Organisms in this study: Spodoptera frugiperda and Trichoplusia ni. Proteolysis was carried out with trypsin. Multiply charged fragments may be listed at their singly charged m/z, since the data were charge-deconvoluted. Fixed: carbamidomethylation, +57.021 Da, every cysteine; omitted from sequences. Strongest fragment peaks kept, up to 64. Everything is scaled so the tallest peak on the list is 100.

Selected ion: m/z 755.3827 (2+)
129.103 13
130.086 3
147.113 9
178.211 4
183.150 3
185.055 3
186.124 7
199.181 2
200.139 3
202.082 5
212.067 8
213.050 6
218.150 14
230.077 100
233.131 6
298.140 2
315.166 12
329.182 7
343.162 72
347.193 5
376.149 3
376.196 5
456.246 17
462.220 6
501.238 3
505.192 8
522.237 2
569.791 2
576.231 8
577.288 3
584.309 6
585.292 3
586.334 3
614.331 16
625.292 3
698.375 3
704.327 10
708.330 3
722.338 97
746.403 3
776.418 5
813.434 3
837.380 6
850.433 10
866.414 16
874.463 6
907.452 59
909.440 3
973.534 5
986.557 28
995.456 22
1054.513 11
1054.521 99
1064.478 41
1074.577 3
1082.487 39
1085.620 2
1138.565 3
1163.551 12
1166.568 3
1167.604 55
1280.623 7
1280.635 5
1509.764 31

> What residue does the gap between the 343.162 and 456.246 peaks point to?
The step is 113.084; leucine or isoleucine (L/I) has residue mass 113.084 and matches it.

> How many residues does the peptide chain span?
Its length is 13 residues.

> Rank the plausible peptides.
DNILFGKPYDEAK, 99%

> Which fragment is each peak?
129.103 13 y(1)-H2O+
130.086 3 y(1)-NH3+
147.113 9 y(1)+
178.211 4 ?
183.150 3 ?
185.055 3 ?
186.124 7 int(GK)
199.181 2 ?
200.139 3 y(2)-H2O+
202.082 5 a(2)+
212.067 8 b(2)-H2O+
213.050 6 b(2)-NH3+
218.150 14 y(2)+
230.077 100 b(2)+
233.131 6 ?
298.140 2 ?
315.166 12 a(3)+
329.182 7 y(3)-H2O+
343.162 72 b(3)+
347.193 5 y(3)+
376.149 3 int(PYD)
376.196 5 ?
456.246 17 b(4)+
462.220 6 y(4)+
501.238 3 ?
505.192 8 int(PYDE)
522.237 2 ?
569.791 2 ?
576.231 8 int(PYDEA)
577.288 3 ?
584.309 6 y(10)++
585.292 3 ?
586.334 3 ?
614.331 16 ?
625.292 3 ?
698.375 3 ?
704.327 10 y(6)-H2O+
708.330 3 ?
722.338 97 y(6)+
746.403 3 ?
776.418 5 ?
813.434 3 ?
837.380 6 ?
850.433 10 y(7)+
866.414 16 ?
874.463 6 ?
907.452 59 y(8)+
909.440 3 ?
973.534 5 ?
986.557 28 ?
995.456 22 ?
1054.513 11 ?
1054.521 99 y(9)+
1064.478 41 ?
1074.577 3 ?
1082.487 39 ?
1085.620 2 ?
1138.565 3 ?
1163.551 12 ?
1166.568 3 ?
1167.604 55 y(10)+
1280.623 7 ?
1280.635 5 ?
1509.764 31 prec+

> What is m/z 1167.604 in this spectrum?
The m/z 1167.604 peak is y(10)+, meaning the last 10 residues (LFGKPYDEAK), charge 1+.